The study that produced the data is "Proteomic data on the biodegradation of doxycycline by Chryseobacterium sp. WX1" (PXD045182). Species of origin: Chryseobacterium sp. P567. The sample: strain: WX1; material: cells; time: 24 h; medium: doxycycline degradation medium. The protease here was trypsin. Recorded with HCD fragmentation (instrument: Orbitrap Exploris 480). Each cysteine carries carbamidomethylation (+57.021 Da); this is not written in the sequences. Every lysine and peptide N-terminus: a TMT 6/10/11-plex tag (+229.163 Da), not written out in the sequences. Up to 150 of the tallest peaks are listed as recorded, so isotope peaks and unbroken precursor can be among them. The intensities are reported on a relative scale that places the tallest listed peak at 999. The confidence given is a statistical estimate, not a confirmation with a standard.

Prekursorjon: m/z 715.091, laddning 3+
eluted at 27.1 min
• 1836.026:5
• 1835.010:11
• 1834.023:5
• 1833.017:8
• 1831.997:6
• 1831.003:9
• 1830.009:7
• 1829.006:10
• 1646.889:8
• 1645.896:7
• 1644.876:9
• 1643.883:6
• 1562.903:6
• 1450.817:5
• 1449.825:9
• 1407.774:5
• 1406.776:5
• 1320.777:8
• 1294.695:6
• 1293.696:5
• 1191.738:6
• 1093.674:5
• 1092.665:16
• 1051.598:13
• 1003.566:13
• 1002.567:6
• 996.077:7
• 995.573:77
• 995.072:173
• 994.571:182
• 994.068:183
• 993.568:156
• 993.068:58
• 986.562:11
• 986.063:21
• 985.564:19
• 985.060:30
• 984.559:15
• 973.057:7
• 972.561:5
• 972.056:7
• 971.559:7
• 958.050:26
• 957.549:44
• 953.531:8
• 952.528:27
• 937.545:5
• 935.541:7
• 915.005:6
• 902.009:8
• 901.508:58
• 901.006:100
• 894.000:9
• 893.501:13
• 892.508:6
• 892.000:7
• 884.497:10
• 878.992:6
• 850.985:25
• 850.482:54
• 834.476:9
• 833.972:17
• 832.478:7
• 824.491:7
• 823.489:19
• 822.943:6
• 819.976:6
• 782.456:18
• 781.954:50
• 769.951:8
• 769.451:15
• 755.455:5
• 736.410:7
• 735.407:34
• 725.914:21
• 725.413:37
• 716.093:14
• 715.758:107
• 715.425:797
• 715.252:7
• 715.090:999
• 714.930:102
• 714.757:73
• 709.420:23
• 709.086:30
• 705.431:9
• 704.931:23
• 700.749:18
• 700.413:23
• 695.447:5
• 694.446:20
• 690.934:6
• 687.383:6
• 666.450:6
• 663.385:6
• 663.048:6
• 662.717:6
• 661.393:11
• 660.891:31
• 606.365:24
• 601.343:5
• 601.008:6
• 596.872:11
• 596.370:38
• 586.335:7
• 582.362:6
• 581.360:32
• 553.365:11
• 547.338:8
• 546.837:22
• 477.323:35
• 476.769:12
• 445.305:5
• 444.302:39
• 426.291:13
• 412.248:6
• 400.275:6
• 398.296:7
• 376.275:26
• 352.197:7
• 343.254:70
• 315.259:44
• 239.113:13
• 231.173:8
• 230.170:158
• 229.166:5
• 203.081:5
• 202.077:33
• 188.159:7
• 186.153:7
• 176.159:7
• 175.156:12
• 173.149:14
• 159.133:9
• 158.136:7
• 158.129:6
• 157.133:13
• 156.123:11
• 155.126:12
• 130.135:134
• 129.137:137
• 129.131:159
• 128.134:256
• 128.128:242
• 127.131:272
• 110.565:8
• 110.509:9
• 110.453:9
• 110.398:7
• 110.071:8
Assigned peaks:
y1+ +K: 376.275
y2+ +T: 477.323
y3+ +E: 606.365
y4+ +E: 735.407
y5+ +K: 1092.665
y5++: 546.837
y6+ +V: 1191.738
y6++: 596.370
y7+ +E: 1320.777
y7++: 660.891
y8+ +E: 1449.825
y8++: 725.413
y9+ +L: 1562.903
y9++: 781.954
y10++ +H: 850.482
y11++ +T: 901.006
y11+++: 601.008
b1+ +I: 343.254
b2+ +T: 444.302
b3+ +H: 581.360
b4+ +L: 694.446
b5+ +E: 823.489
b5++: 412.248
b6+ +E: 952.528
b6++: 476.769
b7+ +V: 1051.598
b8++ +K: 704.931
b9++ +E: 769.451
b10++ +E: 833.972
b11++ +T: 884.497
y11-H2O++: 892.000
b2-H2O+: 426.291
a1+: 315.259
a3+: 553.365
a4+: 666.450
prec-H2O+++: 709.086
prec+++: 715.090
int. TH: 239.113
int. THL: 352.197
imm. H: 110.071
tag ion: 230.170
reporter ion: 127.131
reporter ion: 128.128
reporter ion: 128.134
reporter ion: 129.131
reporter ion: 129.137
reporter ion: 130.135
tag ion M+1: 231.173
b2+ M+1: 445.305
y5++ M+1: 547.338
b3+ M+1: 582.362
y6++ M+1: 596.872
y11+++ M+1: 601.343
y7++ M+1: 661.393
b4+ M+1: 695.447
b8++ M+1: 705.431
prec-H2O+++ M+1: 709.420
prec+++ M+1: 715.425
prec+++ M+2: 715.758
prec+++ M+3: 716.093
y8++ M+1: 725.914
y4+ M+1: 736.410
b9++ M+1: 769.951
y9++ M+1: 782.456
b5+ M+1: 824.491
b10++ M+1: 834.476
y10++ M+1: 850.985
y11-H2O++ M+1: 892.508
y11++ M+1: 901.508
y11++ M+2: 902.009
b6+ M+1: 953.531
y5+ M+1: 1093.674
y8+ M+1: 1450.817
Candidate sequences:
1. ITHLEEVKEETK (confidence 99%)
Modified residues: only the fixed ones | Theoretical neutral mass: 2142.2505 Da | Explained intensity: 73% | Bond coverage: 11 of 11 | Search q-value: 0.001 | Neutral mass: 2142.251 Da | Order not fixed by the main ion series: none